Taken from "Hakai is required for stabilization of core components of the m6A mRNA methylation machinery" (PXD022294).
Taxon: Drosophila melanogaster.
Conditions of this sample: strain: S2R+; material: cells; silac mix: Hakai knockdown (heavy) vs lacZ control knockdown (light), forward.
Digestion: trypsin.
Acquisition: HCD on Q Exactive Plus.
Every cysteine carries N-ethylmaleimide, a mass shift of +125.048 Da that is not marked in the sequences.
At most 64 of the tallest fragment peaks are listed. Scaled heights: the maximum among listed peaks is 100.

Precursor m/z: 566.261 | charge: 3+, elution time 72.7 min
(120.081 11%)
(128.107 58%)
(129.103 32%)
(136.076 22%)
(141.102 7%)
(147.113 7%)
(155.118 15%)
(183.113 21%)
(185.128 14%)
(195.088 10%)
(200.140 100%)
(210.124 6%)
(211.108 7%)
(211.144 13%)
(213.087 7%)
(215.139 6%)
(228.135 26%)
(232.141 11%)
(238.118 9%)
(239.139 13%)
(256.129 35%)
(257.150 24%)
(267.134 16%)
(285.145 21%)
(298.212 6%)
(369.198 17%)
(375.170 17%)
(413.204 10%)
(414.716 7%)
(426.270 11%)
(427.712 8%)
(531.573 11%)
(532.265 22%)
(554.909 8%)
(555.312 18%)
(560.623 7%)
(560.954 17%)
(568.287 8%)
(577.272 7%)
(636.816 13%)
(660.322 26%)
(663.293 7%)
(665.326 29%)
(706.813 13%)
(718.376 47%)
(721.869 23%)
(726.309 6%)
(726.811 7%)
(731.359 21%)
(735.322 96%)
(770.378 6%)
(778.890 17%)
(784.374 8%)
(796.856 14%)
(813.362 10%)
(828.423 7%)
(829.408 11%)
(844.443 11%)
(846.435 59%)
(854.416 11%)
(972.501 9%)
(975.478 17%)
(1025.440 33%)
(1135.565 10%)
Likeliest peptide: NLGSGDKPDYFQCK (prob. 0.99)
Intensity explained: 34%
Cleavages seen: 8 of 13
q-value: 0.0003
Protein match: Replication protein A 70 kDa DNA-binding subunit (RPA1, Q24492)
Species: Drosophila melanogaster
Fragment ions:
- 120.08: imm F
- 129.10: y1-H2O
- 136.08: imm Y
- 147.11: y1
- 200.14: a2
- 210.12: b2-H2O
- 211.11: b2-NH3
- 228.14: b2
- 375.17: y2
- 577.27: y8++
- 663.29: y10++
- 706.81: y11++
- 726.81: y12-NH3++
- 735.32: y12++
- 813.36: y5
- 1025.44: y7